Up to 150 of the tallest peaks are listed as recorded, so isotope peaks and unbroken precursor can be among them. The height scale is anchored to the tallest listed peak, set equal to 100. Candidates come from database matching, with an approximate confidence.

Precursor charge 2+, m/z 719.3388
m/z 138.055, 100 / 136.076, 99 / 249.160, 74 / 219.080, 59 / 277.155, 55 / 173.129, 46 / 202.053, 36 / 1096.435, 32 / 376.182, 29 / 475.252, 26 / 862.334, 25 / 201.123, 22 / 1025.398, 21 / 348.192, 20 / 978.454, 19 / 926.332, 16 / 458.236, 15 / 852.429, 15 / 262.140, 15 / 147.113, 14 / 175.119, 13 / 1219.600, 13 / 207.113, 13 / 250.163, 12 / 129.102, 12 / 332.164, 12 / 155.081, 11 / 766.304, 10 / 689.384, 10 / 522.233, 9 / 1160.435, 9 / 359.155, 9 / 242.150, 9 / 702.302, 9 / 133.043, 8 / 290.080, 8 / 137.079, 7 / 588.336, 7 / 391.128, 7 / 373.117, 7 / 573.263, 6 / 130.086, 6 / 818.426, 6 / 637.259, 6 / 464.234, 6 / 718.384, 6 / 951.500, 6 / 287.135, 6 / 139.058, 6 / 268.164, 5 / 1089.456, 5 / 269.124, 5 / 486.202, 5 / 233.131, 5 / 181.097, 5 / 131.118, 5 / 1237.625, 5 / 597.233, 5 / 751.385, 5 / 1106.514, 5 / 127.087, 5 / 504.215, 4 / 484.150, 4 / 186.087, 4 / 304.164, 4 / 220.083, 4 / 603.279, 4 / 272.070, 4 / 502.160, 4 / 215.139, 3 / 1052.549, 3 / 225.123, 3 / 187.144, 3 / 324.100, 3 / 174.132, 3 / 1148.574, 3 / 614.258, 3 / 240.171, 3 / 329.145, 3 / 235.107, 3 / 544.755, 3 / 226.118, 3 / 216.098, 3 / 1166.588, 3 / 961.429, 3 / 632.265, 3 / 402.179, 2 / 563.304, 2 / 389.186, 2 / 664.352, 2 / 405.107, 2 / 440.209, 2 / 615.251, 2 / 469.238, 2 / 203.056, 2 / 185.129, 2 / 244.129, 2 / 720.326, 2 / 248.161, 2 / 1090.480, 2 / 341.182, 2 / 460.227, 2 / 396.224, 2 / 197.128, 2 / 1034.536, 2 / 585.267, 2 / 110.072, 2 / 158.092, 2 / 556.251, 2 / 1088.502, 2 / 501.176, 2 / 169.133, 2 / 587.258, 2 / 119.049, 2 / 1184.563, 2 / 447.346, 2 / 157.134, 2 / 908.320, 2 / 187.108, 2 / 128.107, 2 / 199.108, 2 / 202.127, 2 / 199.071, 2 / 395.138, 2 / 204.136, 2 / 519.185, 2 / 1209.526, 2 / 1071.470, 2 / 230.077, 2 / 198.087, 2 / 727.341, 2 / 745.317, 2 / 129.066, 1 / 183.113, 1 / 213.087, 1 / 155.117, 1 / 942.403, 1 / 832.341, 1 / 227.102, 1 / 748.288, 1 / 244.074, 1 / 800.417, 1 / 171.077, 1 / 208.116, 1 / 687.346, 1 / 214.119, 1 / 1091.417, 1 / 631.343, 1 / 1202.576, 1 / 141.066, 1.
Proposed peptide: AM[Oxidation]LQC[Carbamidomethyl]ETIVNDK
Certainty: 99%
Other candidates: none
Modified residues: oxidation on M2 and carbamidomethylation on C5; Error: -0.6 ppm; Bonds covered: 10 of 11; Residues whose order the peaks leave open: A1-M2
Labelled peaks: 129.102 y1-H2O+, 130.086 y1-NH3+, 133.043 immonium C(cam), 147.113 y1+, 155.081 b2-CH4SO+, 219.080 b2+, 220.083 b2+ isotope, 244.129 y2-H2O+, 262.140 y2+, 268.164 b3-CH4SO+, 329.145 internal VND, 332.164 b3+, 359.155 y3-NH3+, 373.117 internal C[Carbamidomethyl]ET-H2O, 376.182 y3+, 389.186 internal M[Oxidation]LQ, 391.128 internal C[Carbamidomethyl]ET, 396.224 b4-CH4SO+, 402.179 internal LQC[Carbamidomethyl], 460.227 b4+, 475.252 y4+, 504.215 internal C[Carbamidomethyl]ETI, 519.185 internal QC[Carbamidomethyl]ET, 544.755 y9-H2O++, 556.251 b5-CH4SO+, 588.336 y5+, 689.384 y6+, 800.417 y7-H2O+, 818.426 y7+, 832.341 b7-H2O+, 961.429 y8-NH3+, 978.454 y8+, 1088.502 y9-H2O+, 1106.514 y9+, 1202.576 y10-NH3+, 1219.600 y10+

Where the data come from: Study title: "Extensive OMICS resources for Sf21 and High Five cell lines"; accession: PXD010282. Species in the dataset: Spodoptera frugiperda and Trichoplusia ni. The protein sample was treated with trypsin for digestion. The peak lists were processed by MaxQuant, which moves fragments of known charge to their 1+ m/z.